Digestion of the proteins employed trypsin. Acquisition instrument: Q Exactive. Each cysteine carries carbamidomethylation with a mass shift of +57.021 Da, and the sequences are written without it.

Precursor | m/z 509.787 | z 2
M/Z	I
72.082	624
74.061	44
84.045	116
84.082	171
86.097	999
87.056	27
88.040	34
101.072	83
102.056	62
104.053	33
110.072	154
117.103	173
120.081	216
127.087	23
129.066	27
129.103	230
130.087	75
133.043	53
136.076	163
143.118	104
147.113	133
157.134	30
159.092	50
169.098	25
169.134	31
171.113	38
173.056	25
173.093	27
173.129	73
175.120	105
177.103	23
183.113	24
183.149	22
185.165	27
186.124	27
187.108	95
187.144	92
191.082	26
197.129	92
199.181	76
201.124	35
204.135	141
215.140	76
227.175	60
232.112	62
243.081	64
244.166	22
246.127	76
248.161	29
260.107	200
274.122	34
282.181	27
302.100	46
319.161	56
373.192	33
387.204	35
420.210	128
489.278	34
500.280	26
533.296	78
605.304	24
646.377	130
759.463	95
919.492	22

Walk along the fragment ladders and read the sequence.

The uncharged mass of the precursor at m/z 509.787 (2+) is 1017.559 Da.

y series | from C-terminus | start H2O + H+ (19.018):
y1 147.113: +128.095 = K
y2 204.135: +57.022 = G
y3 319.161: +115.026 = D
y4 420.210: +101.049 = T
y5 533.296: +113.086 = L/I
y6 646.377: +113.081 = L/I
y7 759.463: +113.086 = L/I
y8 919.492: +160.029 = C(+57.02)
Gap from the last y ion to MH+: 99.07 = V

From the N-terminus, the b series, with one proton (1.007) as its origin:
b2 260.107: +259.100 = a mass that would fit C(+57.02) + V, or M + Q
b3 373.192: +113.085 = L/I

Calculated mass 1017.553 Da; matched peptide VCILITDGK. These steps cannot tell L from I.

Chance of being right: 0.99
Interpreted peaks: {"147.113": "y1+", "204.135": "y2+", "319.161": "y3+", "420.210": "y4+", "533.296": "y5+", "646.377": "y6+", "759.463": "y7+", "919.492": "y8+", "260.107": "b2+", "373.192": "b3+", "129.103": "y1-H2O+", "130.087": "y1-NH3+", "186.124": "y2-H2O+", "187.108": "y2-NH3+", "232.112": "a2+", "173.056": "internal DG", "187.144": "internal IT-CO", "197.129": "internal IT-H2O", "199.181": "internal IL-CO", "215.140": "internal IT", "227.175": "internal IL", "246.127": "internal CI-CO", "274.122": "internal CI", "387.204": "internal CIL", "72.082": "V immonium", "74.061": "T immonium", "84.082": "K-NH3 immonium", "86.097": "L/I immonium", "88.040": "D immonium", "133.043": "C(cam) immonium"}